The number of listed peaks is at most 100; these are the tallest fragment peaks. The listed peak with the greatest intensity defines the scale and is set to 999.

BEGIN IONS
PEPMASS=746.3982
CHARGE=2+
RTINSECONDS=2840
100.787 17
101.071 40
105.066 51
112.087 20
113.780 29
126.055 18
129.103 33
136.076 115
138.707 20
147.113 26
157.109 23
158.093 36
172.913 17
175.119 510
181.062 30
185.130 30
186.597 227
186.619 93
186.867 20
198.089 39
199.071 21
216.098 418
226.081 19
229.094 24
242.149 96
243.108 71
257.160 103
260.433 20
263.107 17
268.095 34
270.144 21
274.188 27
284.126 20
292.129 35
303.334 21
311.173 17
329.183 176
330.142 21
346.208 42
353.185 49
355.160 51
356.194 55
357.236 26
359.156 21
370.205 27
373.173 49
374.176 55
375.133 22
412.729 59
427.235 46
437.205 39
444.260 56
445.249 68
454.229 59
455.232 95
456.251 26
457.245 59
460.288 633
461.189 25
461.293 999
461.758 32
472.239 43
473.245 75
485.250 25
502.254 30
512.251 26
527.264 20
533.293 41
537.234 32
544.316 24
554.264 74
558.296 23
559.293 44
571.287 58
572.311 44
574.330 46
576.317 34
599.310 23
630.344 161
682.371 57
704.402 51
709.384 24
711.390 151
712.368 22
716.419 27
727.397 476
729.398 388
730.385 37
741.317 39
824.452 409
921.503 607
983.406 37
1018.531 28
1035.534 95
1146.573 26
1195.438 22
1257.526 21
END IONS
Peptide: SQLQNPPPPPSTTK
Confidence: 0.99
Modifications: none | Monoisotopic mass: 1490.7729 Da | Matched intensity: 32% | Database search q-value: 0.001 | Measured neutral mass: 1490.782 Da | Peptide ends: one end was not made by the enzyme
What each peak is:
Q immonium: 101.071
y1-H2O+: 129.103
y1+: 147.113
b2-H2O+: 198.089
b2-NH3+: 199.071
b2+: 216.098
b3-H2O+: 311.173
b3+: 329.183
internal LQN: 356.194
y8++: 412.729
b4+: 457.245
y5+: 533.293
b5+: 571.287
y6+: 630.344
y7-H2O+: 709.384
y7+: 727.397
y8+: 824.452
y9+: 921.503
y11-NH3+: 1146.573

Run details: The proteins underwent trypsin digestion. Spectra were acquired by HCD fragmentation.